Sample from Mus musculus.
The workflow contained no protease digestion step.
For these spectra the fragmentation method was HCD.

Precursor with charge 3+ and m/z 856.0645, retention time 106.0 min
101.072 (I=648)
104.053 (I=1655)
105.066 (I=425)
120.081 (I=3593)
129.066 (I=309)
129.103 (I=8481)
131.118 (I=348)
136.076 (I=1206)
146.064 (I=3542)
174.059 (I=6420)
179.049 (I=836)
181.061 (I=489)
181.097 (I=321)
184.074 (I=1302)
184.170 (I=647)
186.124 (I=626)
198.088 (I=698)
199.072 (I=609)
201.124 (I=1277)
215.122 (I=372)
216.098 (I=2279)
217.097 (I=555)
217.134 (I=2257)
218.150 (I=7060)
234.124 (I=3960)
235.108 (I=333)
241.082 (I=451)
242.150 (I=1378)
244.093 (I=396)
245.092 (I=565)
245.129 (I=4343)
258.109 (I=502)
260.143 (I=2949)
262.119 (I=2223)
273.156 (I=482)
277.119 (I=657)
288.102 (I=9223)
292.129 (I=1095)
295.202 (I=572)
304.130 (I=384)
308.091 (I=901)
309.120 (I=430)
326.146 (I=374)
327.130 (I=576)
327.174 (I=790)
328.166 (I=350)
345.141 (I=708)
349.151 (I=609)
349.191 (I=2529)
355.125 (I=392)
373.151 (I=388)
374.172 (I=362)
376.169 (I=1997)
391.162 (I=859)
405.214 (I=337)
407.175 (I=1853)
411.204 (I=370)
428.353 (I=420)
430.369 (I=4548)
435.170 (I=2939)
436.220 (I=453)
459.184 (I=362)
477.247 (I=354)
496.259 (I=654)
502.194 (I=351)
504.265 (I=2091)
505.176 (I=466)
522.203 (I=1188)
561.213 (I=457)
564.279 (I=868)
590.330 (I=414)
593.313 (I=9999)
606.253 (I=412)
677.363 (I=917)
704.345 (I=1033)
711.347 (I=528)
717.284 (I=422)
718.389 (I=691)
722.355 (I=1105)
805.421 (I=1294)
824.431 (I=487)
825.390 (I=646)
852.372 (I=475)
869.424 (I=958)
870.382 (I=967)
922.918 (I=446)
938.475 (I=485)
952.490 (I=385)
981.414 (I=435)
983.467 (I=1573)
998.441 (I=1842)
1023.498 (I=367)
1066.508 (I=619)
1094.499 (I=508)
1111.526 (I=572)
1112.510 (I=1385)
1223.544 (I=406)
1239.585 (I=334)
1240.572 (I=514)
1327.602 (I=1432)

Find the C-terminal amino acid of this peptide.
The residue is alanine (A).

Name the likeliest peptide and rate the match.
[Acetyl]-MNFSGKYQLQSQENFEPFMKA - very strong

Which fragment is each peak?
y5 at 593.31 | b2 at 288.10 | y2 at 218.15 | b1 at 174.06 | PF internal at 245.13 | NF-CO internal at 234.12 | immonium F at 120.08 | a1 at 146.06 | MK internal at 260.14 | b3 at 435.17 | y3 at 349.19 | QS internal at 216.10 | PF-CO internal at 217.13 | NF internal at 262.12 | PFMK internal at 504.27 | PFM internal at 376.17 | a3 at 407.18 | b8 at 998.44 | immonium M at 104.05 | y8 at 983.47 | y11 at 1327.60 | y9 at 1112.51 | QL internal at 242.15 | y2-NH3 at 201.12 | immonium Y at 136.08 | b4 at 522.20 | y6 at 722.36 | YQ internal at 292.13 | y6-H2O at 704.35 | b7 at 870.38 | y7 at 869.42 | ENF internal at 391.16 | SQE internal at 345.14 | QS-H2O internal at 198.09 | FE internal at 277.12 | y4 at 496.26 | immonium Q at 101.07 | GK internal at 186.12 | y18 2+ at 1066.51 | NFS internal at 349.15 | SQE-H2O internal at 327.13 | b9 at 1111.53 | FS-H2O internal at 217.10 | y18 3+ at 711.35 | y10 at 1240.57 | b9-NH3 at 1094.50 | QE internal at 258.11 | SGK internal at 273.16 | b7-H2O at 852.37 | b4-NH3 at 505.18 | b5-H2O at 561.21 | SGKY internal at 436.22 | b15 2+ at 922.92 | b8-NH3 at 981.41 | y10-NH3 at 1223.54 | EN internal at 244.09 | ENF-H2O internal at 373.15 | FEP internal at 374.17 | SQEN internal at 459.18 | GKYQ internal at 477.25 | YQL internal at 405.21 | b10 at 1239.59 | FS internal at 235.11